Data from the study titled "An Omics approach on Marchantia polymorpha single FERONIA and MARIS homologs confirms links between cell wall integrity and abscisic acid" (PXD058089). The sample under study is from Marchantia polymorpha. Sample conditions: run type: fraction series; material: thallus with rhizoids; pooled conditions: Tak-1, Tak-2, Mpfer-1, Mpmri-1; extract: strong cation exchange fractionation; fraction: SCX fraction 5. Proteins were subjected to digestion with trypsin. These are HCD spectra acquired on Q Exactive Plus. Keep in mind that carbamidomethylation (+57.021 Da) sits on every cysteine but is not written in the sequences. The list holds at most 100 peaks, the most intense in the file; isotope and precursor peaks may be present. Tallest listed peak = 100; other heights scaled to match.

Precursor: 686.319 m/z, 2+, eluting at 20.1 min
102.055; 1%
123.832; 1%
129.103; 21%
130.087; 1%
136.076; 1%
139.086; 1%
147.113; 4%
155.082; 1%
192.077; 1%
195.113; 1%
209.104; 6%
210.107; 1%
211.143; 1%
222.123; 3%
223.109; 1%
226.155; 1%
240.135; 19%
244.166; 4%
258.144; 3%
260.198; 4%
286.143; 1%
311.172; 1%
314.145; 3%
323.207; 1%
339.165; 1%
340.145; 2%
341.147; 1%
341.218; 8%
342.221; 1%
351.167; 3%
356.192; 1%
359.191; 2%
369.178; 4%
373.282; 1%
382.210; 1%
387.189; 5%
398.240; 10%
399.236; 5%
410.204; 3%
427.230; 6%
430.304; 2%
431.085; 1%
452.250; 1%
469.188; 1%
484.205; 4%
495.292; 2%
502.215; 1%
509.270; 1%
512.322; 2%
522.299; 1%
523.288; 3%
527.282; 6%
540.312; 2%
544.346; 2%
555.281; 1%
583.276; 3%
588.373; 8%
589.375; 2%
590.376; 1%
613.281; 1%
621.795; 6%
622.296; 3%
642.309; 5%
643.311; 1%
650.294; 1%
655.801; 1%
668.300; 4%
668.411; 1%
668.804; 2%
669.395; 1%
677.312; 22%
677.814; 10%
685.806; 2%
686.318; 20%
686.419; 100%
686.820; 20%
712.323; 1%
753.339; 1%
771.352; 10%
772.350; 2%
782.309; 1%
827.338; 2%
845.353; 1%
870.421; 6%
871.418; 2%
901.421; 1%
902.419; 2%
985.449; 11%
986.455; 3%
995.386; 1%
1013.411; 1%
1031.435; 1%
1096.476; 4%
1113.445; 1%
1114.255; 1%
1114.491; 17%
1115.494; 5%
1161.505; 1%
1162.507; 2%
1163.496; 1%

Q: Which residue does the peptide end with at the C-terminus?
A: Lysine [K].

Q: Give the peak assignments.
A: 147.113 (y1), 244.166 (y2), 341.218 (y3), 398.240 (y4), 527.282 (y5), 642.309 (y6), 771.352 (y7), 870.421 (y8), 985.449 (y9), 1114.491 (y10), 621.795 (y11^2+), 258.144 (b2), 387.189 (b3), 502.215 (b4), 845.353 (b7), 129.103 (y1-H2O), 130.087 (y1-NH3), 226.155 (y2-H2O), 323.207 (y3-H2O), 509.270 (y5-H2O), 753.339 (y7-H2O), 1096.476 (y10-H2O), 613.281 (y11-NH3^2+), 240.135 (b2-H2O), 369.178 (b3-H2O), 484.205 (b4-H2O), 583.276 (b5-H2O), 827.338 (b7-H2O), 1013.411 (b9-H2O), 102.055 (a1), 359.191 (a3), 677.312 (prec-H2O^2+), 686.318 (prec^2+), 155.082 (int(GP)), 195.113 (int(PP)), 342.221 (y3 isotope), 622.296 (y11^2+ isotope), 643.311 (y6 isotope), 677.814 (prec-H2O^2+ isotope), 686.820 (prec^2+ isotope), 772.350 (y7 isotope), 871.418 (y8 isotope), 986.455 (y9 isotope), 1115.494 (y10 isotope)

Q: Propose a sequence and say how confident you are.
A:
- EKEDVEDEGPPK (secure, 99%)

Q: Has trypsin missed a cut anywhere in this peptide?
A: Yes, 1; the enzyme did not cut after K2.

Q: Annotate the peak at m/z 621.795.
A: The peak at m/z 621.795 comes from y11^2+, that is, the last 11 residues (KEDVEDEGPPK), charge 2+.